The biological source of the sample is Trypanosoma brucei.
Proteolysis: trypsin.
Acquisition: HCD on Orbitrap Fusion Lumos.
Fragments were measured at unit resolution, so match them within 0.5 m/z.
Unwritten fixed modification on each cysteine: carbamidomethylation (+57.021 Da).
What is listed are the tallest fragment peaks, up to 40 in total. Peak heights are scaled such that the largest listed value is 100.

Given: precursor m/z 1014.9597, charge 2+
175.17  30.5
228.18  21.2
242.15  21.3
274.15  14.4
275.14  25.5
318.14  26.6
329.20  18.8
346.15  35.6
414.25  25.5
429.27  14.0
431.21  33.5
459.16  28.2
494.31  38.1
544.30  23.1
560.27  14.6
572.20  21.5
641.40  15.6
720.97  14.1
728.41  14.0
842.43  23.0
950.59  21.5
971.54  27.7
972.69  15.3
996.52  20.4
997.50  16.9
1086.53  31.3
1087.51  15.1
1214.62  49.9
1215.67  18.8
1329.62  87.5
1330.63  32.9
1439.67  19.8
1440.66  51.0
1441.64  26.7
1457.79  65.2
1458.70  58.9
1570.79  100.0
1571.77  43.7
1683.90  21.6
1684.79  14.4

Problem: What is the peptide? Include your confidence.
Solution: GCGALLQDQDENSFGYVR
Confidence: 99%
Other candidates: none in contention

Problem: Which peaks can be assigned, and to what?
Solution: 175.17: y1 | 274.15: y2 | 494.31: y4 | 641.40: y5 | 728.41: y6 | 842.43: y7 | 971.54: y8 | 1086.53: y9 | 1214.62: y10 | 1329.62: y11 | 1457.79: y12 | 1570.79: y13 | 1683.90: y14 | 275.14: b3 | 346.15: b4 | 459.16: b5 | 572.20: b6 | 1439.67: y12-H2O | 1440.66: y12-NH3 | 318.14: a4 | 431.21: a5 | 544.30: a6 | 972.69: y8 isotope | 1087.51: y9 isotope | 1215.67: y10 isotope | 1330.63: y11 isotope | 1441.64: y12-NH3 isotope | 1458.70: y12 isotope | 1571.77: y13 isotope | 1684.79: y14 isotope

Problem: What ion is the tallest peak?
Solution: m/z 1570.79, ion y13, the last 13 residues (LQDQDENSFGYVR), charge 1+.

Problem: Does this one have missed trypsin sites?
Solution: There are none.

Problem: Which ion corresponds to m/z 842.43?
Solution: The identity of the m/z 842.43 peak is y7: the last 7 residues (NSFGYVR), charge 1+.